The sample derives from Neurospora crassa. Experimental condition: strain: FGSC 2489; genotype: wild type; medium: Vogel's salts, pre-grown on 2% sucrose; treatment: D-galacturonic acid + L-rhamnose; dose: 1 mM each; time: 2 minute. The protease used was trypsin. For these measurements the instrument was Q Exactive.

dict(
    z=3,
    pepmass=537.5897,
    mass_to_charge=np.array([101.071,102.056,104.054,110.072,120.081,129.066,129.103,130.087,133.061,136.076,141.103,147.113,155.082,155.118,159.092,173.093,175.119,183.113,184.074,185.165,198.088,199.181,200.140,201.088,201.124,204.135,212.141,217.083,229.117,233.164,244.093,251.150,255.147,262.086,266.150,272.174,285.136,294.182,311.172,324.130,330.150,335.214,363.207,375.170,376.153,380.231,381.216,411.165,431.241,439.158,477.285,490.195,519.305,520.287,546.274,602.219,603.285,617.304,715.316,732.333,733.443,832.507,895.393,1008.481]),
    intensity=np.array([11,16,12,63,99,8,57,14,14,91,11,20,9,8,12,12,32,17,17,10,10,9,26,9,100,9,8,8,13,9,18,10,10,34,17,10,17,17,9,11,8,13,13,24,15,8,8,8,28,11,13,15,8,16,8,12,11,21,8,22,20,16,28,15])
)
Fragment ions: 147.113 is y1 +K, 294.182 is y2 +F, 431.241 is y3 +H, 546.274 is y4 +D, 617.304 is y5 +A, 732.333 is y6 +D, 895.393 is y7 +Y, 1008.481 is y8 +L, 229.117 is b2 +DL, 376.153 is b3 +M(ox), 490.195 is b4 +N, 603.285 is b5 +I, 129.103 is y1-H2O, 130.087 is y1-NH3, 715.316 is y6-NH3, 201.124 is a2, 262.086 is internal-M(ox)N, 285.136 is internal-HF, 324.130 is internal-ADH, 375.170 is internal-LM(ox)N, 439.158 is internal-DADH, 104.054 is imm. M, 110.072 is imm. H, 120.081 is imm. F, 136.076 is imm. Y
Plausible peptides:
1) DLM(ox)NILYDADHFK [99%]
Mods: oxidation on M3
Error: +1.6 ppm
Bond coverage: 11 of 12
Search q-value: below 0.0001
Species: Neurospora crassa